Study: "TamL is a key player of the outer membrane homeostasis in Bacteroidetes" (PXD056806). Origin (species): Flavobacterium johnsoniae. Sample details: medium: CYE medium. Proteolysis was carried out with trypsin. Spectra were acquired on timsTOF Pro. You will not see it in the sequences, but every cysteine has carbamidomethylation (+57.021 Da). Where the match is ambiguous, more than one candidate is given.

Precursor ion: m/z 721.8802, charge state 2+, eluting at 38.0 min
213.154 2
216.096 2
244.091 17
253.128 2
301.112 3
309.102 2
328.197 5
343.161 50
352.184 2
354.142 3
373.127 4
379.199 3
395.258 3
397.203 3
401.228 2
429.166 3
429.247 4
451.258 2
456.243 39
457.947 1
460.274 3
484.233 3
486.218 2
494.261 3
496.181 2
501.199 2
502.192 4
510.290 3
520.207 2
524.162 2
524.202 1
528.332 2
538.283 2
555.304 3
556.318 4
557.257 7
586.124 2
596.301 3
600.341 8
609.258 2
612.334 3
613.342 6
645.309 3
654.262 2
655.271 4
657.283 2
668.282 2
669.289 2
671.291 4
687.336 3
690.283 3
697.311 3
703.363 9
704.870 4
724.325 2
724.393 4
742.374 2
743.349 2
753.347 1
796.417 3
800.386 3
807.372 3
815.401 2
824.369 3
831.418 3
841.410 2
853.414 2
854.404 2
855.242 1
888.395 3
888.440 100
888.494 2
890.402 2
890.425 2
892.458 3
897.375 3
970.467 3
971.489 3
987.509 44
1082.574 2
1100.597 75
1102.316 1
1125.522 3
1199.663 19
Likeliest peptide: NEVLVGQNEELAK [almost certain]
Molecular formula: C61H103N17O23; Monoisotopic mass: 1441.7413 Da; Error: +3.2 ppm; Explained intensity: 70%; Cleavages seen: 7 of 12; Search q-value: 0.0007; Neutral mass: 1441.746 Da; Specificity: one end was not made by the enzyme; Residues whose order the peaks leave open: N1-E2, N8-E9, E10-K13
Assignments:
a2: 216.096
b2: 244.091
b3: 343.161
y6++: 352.184
b4: 456.243
y4: 460.274
int(NEEL): 486.218
y9++: 494.261
b5-NH3: 538.283
b5: 555.304
y11++: 600.341
b6: 612.334
y6: 703.363
y7: 831.418
y8: 888.440
y9-NH3: 970.467
y9: 987.509
y10-H2O: 1082.574
y10: 1100.597
y11: 1199.663